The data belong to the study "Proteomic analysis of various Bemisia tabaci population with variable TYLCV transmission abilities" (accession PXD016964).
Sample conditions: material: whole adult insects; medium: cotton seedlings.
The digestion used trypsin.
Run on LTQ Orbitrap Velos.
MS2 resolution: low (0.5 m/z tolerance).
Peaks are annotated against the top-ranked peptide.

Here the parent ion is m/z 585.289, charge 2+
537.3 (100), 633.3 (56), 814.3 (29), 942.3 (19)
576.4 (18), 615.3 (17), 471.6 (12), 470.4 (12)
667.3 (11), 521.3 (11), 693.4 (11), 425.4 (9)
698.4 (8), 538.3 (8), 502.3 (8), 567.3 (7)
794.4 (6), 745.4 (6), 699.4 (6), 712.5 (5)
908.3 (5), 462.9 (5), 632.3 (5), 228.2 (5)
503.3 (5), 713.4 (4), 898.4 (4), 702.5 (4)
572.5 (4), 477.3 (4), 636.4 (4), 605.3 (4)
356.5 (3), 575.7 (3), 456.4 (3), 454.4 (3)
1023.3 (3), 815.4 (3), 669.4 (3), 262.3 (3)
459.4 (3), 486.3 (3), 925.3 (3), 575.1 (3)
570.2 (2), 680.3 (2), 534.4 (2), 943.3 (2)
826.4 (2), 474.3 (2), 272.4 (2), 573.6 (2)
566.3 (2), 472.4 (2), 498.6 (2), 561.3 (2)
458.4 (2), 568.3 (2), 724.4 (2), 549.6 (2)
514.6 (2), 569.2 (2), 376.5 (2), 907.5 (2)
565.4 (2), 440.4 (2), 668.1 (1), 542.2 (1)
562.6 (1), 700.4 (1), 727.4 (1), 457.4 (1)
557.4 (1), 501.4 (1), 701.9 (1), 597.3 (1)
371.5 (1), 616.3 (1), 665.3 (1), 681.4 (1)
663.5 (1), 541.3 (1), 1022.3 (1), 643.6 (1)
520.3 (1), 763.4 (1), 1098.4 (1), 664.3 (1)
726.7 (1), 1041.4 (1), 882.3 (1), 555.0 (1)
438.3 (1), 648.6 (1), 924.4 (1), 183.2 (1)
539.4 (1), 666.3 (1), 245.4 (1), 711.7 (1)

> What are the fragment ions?
228.2 b3+, 425.4 y3+, 471.6 y7++, 486.3 b5-NH3+, 503.3 b5+, 521.3 y8++ or y4-NH3+, 538.3 y4+, 539.4 y4+ 13C, 576.4 parent-H2O++, 615.3 b6-NH3+, 616.3 b6-NH3+ 13C, 632.3 b6+, 667.3 y5+, 668.1 y5+ 13C, 745.4 b7+, 814.3 y6+, 815.4 y6+ 13C, 908.3 b8+, 925.3 y7-NH3+, 942.3 y7+, 943.3 y7+ 13C

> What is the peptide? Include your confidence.
- AGVQFELYDK | fairly confident

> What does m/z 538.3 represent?
The signal at m/z 538.3 corresponds to y4+, namely the last 4 residues (LYDK), charge 1+.

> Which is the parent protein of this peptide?
Probable hydroxyacid-oxoacid transhydrogenase, mitochondrial (BEMITA_LOCUS4165, A0A9P0A3C5), residues 108 to 117 (not unique: other genes encoding it, 1).

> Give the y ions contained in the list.
y3, y4, y5, y6 and y7.